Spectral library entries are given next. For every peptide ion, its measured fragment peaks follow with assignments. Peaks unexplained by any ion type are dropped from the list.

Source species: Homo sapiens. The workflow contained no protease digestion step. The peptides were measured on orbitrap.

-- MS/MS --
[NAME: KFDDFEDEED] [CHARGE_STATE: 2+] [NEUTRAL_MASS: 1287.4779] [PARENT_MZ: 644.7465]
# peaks
1026.407|15 b8
998.411|8 a8
897.364|53 b7
879.350|7 b7-H2O
782.336|21 b6
754.342|10 a6
653.292|25 b5
506.225|25 b4
488.214|8 b4-H2O
392.145|9 internal DFE
391.198|24 b3
378.130|23 internal FDD
263.088|7 y2
248.176|8 a2
245.077|100 y2-H2O
134.045|73 y1
120.081|86 imm F
Match probability: 99%

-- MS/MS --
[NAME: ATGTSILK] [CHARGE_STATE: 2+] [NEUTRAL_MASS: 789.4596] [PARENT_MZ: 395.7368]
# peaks
719.429|33 y7
618.380|100 y6
600.373|16 y6-H2O
561.362|15 y5
460.313|18 y4
359.192|11 internal GTSI
260.197|55 y2
173.092|27 b2
155.082|15 b2-H2O
147.113|60 y1
145.097|72 a2
129.102|99 y1-H2O
Match probability: 99%

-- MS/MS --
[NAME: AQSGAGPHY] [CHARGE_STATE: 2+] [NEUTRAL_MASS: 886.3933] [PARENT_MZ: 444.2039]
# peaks
799.336|20 y8-NH3
798.354|12 y8-H2O
688.305|100 y7
670.296|7 y7-H2O
601.272|28 y6
544.250|13 y5
473.214|22 y4
416.193|17 y3
319.140|19 y2
226.119|6 internal AGP
200.103|31 b2
183.076|32 b2-NH3
136.076|8 imm Y
110.071|28 imm H
Match probability: 99%

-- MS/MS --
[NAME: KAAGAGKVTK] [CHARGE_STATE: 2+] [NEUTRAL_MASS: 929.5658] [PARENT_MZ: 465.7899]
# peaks
802.478|13 y9
731.441|14 y8
660.403|12 y7
532.346|3 y5
456.258|3 b6
438.247|3 b6-H2O
342.214|3 b8++
248.161|5 y2
200.139|4 b2
183.113|4 b2-NH3
147.113|20 y1
129.102|100 y1-H2O
Match probability: 99%